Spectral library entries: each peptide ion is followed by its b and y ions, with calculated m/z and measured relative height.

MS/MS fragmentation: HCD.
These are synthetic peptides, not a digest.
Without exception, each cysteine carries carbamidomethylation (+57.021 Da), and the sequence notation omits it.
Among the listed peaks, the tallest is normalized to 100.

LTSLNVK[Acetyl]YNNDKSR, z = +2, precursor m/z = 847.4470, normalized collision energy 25
175.119 = 6.00 <y1>
215.139 = 10.00 <b2>
262.151 = 9.00 <y2>
302.171 = 6.00 <b3>
390.246 = 27.00 <y3>
415.255 = 6.00 <b4>
619.316 = 8.00 <y5>
628.366 = 12.00 <b6>
640.323 = 26.00 <y10 2+>
696.865 = 34.01 <y11 2+>
733.359 = 30.00 <y6>
740.381 = 77.98 <y12 2+>
790.905 = 40.99 <y13 2+>
798.472 = 10.00 <b7>
896.422 = 72.02 <y7>
1066.528 = 100.00 <y8>
1165.596 = 29.00 <y9>
1279.639 = 64.01 <y10>

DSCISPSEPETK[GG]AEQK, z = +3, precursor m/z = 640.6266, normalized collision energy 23
203.066 = 5.00 <b2>
275.171 = 2.00 <y2>
363.097 = 17.00 <b3>
409.722 = 1.00 <y6 2+>
475.251 = 2.00 <y4>
476.181 = 7.00 <b4>
522.770 = 17.00 <y8 2+>
563.213 = 6.00 <b5>
630.807 = 2.00 <y10 2+>
679.333 = 49.00 <y11 2+>
717.389 = 1.00 <y5>
722.849 = 100.00 <y12 2+>
779.391 = 35.01 <y13 2+>
818.437 = 2.00 <y6>
859.407 = 15.00 <y14 2+>
876.340 = 2.00 <b8>
1044.532 = 9.00 <y8>

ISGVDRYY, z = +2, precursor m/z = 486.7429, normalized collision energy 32
182.081 = 10.00 <y1>
201.123 = 11.00 <b2>
258.145 = 1.00 <b3>
345.145 = 1.00 <y2>
501.246 = 12.00 <y3>
616.273 = 16.00 <y4>
628.341 = 1.00 <b6>
715.341 = 5.00 <y5>
772.362 = 54.98 <y6>
859.394 = 100.00 <y7>

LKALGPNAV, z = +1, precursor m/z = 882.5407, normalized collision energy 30
242.186 = 18.01 <b2>
313.223 = 23.00 <b3>
400.219 = 93.99 <y4>
426.307 = 10.00 <b4>
457.241 = 100.00 <y5>
483.329 = 34.01 <b5>
570.325 = 60.99 <y6>
641.362 = 37.01 <y7>
694.425 = 22.00 <b7>
765.462 = 47.00 <b8>
769.457 = 18.01 <y8>

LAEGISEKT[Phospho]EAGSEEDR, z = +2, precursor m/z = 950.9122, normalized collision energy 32
175.119 = 72.02 <y1>
185.128 = 50.98 <b2>
290.146 = 39.99 <y2>
371.193 = 100.00 <b4>
692.285 = 64.99 <y6>
700.351 = 21.00 <b7>
763.322 = 85.01 <y7>
794.330 = 54.98 <y14 2+>
858.852 = 24.00 <y15 2+>
892.364 = 95.02 <y8>
1073.378 = 33.01 <y9>
1138.503 = 21.00 <b10>
1417.548 = 39.99 <y12>

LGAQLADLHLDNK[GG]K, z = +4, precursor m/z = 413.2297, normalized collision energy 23
147.113 = 2.00 <y1>
171.113 = 25.00 <b2>
195.129 = 2.00 <y2 2+>
242.150 = 13.00 <b3>
252.150 = 10.00 <y3 2+>
327.854 = 6.00 <y7 3+>
370.208 = 47.00 <b4>
389.251 = 5.00 <y2>
389.875 = 5.00 <y9 3+>
427.570 = 8.00 <y10 3+>
434.735 = 15.00 <y6 2+>
470.256 = 7.00 <y11 3+>
483.293 = 27.00 <b5>
491.277 = 22.00 <y7 2+>
493.935 = 8.00 <y12 3+>
503.294 = 6.00 <y3>
548.791 = 58.98 <y8 2+>
574.309 = 7.00 <b11 2+>
584.309 = 100.00 <y9 2+>
618.321 = 9.00 <y4>
640.852 = 66.99 <y10 2+>
669.357 = 5.00 <b7>
704.881 = 14.00 <y11 2+>
731.405 = 12.00 <y5>
740.399 = 9.00 <y12 2+>
868.464 = 4.00 <y6>

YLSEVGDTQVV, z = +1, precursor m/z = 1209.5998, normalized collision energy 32
118.086 = 13.00 <y1>
277.155 = 100.00 <b2>
364.187 = 48.00 <b3>
493.229 = 79.00 <b4>
592.298 = 39.99 <b5>
764.346 = 33.01 <b7>
865.394 = 32.01 <b8>
993.452 = 18.01 <b9>

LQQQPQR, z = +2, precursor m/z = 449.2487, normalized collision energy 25
175.119 = 6.00 <y1>
242.150 = 50.98 <b2>
328.677 = 3.00 <y5 2+>
370.208 = 7.00 <b3>
392.707 = 10.00 <y6 2+>
400.230 = 41.99 <y3>
498.267 = 6.00 <b4>
528.289 = 22.00 <y4>
656.347 = 100.00 <y5>
784.406 = 3.00 <y6>

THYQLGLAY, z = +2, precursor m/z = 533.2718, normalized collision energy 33
182.081 = 100.00 <y1>
239.114 = 20.00 <b2>
253.118 = 38.99 <y2>
322.164 = 1.00 <b5 2+>
350.674 = 6.00 <b6 2+>
402.177 = 18.99 <b3>
407.216 = 1.00 <b7 2+>
530.236 = 25.00 <b4>
643.320 = 14.00 <b5>
700.341 = 66.02 <b6>
813.425 = 37.99 <b7>
884.462 = 16.00 <b8>

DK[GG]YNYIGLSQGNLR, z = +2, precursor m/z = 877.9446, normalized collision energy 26
175.119 = 6.00 <y1>
288.203 = 3.00 <y2>
358.172 = 15.00 <b2>
459.267 = 10.00 <y4>
521.235 = 21.00 <b3>
587.326 = 8.00 <y5>
635.278 = 7.00 <b4>
674.358 = 37.99 <y6>
787.442 = 11.00 <y7>
798.342 = 16.00 <b5>
820.431 = 5.00 <y13 2+>
844.464 = 100.00 <y8>
911.426 = 29.00 <b6>
957.548 = 48.00 <y9>
968.447 = 5.00 <b7>
1081.531 = 11.00 <b8>
1120.611 = 26.00 <y10>
1168.563 = 3.00 <b9>
1234.654 = 35.01 <y11>
1397.717 = 35.01 <y12>